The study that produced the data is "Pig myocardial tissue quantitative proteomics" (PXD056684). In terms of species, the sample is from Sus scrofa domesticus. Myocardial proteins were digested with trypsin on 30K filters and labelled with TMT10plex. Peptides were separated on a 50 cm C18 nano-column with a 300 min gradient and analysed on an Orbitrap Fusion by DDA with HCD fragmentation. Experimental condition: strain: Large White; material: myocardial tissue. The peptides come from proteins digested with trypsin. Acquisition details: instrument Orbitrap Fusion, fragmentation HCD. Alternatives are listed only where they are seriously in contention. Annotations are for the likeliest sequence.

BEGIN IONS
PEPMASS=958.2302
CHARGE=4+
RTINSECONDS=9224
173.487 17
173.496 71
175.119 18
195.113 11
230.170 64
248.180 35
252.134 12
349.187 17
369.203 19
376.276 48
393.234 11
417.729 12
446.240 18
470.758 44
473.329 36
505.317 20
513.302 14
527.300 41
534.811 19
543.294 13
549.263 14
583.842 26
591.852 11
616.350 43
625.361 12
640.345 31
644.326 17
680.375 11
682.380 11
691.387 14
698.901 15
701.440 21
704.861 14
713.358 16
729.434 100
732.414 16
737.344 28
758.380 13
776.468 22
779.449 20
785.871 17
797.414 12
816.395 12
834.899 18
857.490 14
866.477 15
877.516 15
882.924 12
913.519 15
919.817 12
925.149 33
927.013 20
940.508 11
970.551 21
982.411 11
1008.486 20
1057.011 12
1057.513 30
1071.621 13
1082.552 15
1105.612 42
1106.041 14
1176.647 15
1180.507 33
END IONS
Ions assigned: y1 (175.119); whole tag (230.170); int. GPP (252.134); int. GPPP (349.187); int. PPPPG (446.240); int. PPPPPG (543.294); y5 (549.263); b4 (616.350); a5 (701.440); b5 (729.434); y15^2 (737.344); y16^2 (785.871); y18^2 (882.924); b7 (913.519); y10 (982.411); y21^2 (1008.486); y22^2 (1057.011); y22^2 M+1 (1057.513); y12 (1180.507)
Proposed sequence: (+229.16)-ELSGLPSGPSAGSGPPPPPPGPPPPPVPTSSGSDESASR
ID confidence: very likely
Mods: a TMT 6/10/11-plex tag on the N-terminus; Formula: C164[13C]4H262N43[15N]O58; Calculated mass: 3828.9009 Da; Precursor mass error: -2.4 ppm; Explained intensity: 35%; Cleavages seen: 12 of 38; Protein's organism: Sus scrofa; Observed mass: 3828.892 Da